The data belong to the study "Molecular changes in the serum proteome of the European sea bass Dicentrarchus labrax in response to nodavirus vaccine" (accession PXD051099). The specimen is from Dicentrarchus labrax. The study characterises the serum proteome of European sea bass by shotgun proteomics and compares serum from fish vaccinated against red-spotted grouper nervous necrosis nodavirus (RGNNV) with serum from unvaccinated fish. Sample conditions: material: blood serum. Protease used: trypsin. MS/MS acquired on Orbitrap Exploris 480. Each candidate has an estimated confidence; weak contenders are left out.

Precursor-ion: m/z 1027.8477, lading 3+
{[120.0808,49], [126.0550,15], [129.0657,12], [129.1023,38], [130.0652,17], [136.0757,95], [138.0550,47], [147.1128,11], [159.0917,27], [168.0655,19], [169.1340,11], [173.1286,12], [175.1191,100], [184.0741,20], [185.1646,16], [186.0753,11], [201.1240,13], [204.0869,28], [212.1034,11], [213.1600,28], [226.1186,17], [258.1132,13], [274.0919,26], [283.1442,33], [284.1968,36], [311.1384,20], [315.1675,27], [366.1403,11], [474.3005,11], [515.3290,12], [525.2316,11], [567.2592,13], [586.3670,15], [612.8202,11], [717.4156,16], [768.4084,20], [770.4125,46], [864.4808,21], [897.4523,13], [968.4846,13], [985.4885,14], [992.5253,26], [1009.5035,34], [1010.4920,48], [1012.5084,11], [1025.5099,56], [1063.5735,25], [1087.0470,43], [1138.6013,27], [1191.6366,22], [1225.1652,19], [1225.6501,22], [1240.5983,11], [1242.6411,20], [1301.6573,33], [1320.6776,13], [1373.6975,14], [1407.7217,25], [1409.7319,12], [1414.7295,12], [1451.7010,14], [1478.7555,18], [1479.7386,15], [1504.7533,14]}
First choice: LRTLEDQWSIMMVASEQAQFMANLIR
Reliability: 0.99
Mods: none | Formula: C134H217N37O40S3 | Theoretical neutral mass: 3080.5246 Da | Bond coverage: 14 of 25 | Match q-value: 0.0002 | Precursor neutral mass: 3080.521 Da | Order not shown by the fragments: L1-I10, N23-I25
What each peak is: 120.0808 immonium F, 159.0917 immonium W, 175.1191 y1, 515.3290 y4, 586.3670 y5, 612.8202 b10-H2O 2+, 717.4156 y6, 864.4808 y7, 968.4846 y17-NH3 2+, 992.5253 y8, 1025.5099 b8-NH3, 1063.5735 y9, 1191.6366 y10, 1242.6411 b10, 1320.6776 y11, 1373.6975 b11, 1407.7217 y12, 1478.7555 y13, 1504.7533 b12